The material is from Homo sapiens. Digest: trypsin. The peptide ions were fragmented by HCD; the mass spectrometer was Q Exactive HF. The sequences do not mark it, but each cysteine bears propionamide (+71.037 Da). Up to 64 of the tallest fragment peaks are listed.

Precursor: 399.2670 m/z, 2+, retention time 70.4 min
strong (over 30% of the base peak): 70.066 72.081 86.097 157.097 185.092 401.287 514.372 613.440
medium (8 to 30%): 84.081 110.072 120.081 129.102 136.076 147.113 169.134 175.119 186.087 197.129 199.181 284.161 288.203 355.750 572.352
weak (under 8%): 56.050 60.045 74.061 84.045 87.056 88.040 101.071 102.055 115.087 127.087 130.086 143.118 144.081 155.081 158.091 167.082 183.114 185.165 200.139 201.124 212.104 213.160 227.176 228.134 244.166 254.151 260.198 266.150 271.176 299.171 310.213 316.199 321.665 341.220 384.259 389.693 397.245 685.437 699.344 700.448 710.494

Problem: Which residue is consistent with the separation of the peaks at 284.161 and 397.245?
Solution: Between the peaks lies a gap of 113.084, matching leucine or isoleucine (L/I), for which the residue mass is 113.084.

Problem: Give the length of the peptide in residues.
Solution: 7 residues.

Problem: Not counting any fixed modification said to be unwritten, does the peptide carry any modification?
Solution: No, none to report.

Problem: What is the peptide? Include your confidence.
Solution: SPVILLR [almost certain, 99%]

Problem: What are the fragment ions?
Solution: a1 (60.045); P immonium (70.066); V immonium (72.081); L/I immonium (86.097); a2 (157.097); y1-NH3 (158.091); b2-H2O (167.082); internal PV-CO (169.134); y1 (175.119); b2 (185.092); internal VI-CO (185.165); internal PV (197.129); internal IL-CO (199.181); internal VI (213.160); internal IL (227.176); b3-H2O (266.150); y2-NH3 (271.176); b3 (284.161); y2 (288.203); internal PVI (310.213); y6++ (355.750); y3-NH3 (384.259); b4 (397.245); y3 (401.287); y4 (514.372); y5 (613.440); y6 (710.494)